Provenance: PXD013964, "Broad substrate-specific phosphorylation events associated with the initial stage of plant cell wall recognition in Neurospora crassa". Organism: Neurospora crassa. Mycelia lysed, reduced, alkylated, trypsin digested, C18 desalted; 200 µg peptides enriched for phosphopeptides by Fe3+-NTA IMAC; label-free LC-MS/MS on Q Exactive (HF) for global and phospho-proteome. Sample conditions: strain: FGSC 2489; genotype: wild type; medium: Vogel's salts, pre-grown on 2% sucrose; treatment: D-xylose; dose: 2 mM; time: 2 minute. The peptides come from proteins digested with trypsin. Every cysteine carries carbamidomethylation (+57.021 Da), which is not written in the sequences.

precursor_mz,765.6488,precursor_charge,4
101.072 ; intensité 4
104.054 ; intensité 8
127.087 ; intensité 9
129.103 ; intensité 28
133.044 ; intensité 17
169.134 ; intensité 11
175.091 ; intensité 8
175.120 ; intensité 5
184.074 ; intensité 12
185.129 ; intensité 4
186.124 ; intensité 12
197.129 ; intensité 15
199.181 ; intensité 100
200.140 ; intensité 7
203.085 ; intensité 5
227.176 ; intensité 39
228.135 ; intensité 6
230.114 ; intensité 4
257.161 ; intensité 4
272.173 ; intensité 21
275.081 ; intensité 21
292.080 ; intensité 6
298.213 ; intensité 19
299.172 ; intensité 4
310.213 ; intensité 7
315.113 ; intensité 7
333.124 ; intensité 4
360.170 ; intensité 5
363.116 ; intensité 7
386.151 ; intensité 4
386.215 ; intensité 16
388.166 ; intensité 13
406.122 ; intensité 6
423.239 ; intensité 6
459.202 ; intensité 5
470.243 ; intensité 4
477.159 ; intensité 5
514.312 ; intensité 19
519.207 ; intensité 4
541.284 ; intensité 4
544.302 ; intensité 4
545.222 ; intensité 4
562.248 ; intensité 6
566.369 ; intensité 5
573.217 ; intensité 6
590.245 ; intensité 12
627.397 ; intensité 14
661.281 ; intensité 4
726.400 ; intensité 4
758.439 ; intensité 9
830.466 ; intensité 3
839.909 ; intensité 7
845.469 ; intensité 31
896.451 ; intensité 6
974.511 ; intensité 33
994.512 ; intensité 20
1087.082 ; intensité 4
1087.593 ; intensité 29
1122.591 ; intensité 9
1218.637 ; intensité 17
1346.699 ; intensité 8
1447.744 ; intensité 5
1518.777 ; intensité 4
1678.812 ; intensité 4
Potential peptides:
  IIAMCNIAGKPVICATQMLESMIKNPR 0.99
Modifications: only the fixed ones
Explained intensity: 86%
Backbone bonds with an ion: 20 of 26
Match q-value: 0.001
Protein match: Pyruvate kinase (ace-8, Q7RVA8)
Protein positions: 296-322
Organism: Neurospora crassa
Measured neutral mass: 3058.566 Da
Assignments:
175.120  y1
272.173  y2
386.215  y3
514.312  y4
627.397  y5
758.439  y6
845.469  y7
423.239  y7(2+)
974.511  y8
1087.593  y9
544.302  y9(2+)
1218.637  y10
1346.699  y11
1447.744  y12
1518.777  y13
1678.812  y14
839.909  y14(2+)
896.451  y15(2+)
994.512  y17(2+)
1087.082  y19(2+)
1122.591  y20(2+)
227.176  b2
298.213  b3
199.181  a2
169.134  int PV-28
175.091  int AM-28
185.129  int IA
186.124  int GK
197.129  int PV
200.140  int NI-28
203.085  int AM
228.135  int NI
230.114  int TQ
257.161  int AGK
275.081  int CN
292.080  int MC
299.172  int NIA
310.213  int PVI
315.113  int CAT-18
333.124  int CAT
363.116  int AMC
388.166  int CNI
406.122  int MCN
459.202  int CNIA
470.243  int PVIC
477.159  int AMCN
519.207  int MCNI
541.284  int PVICA
101.072  Imm-Q
104.054  Imm-M
133.044  Imm-C(cam)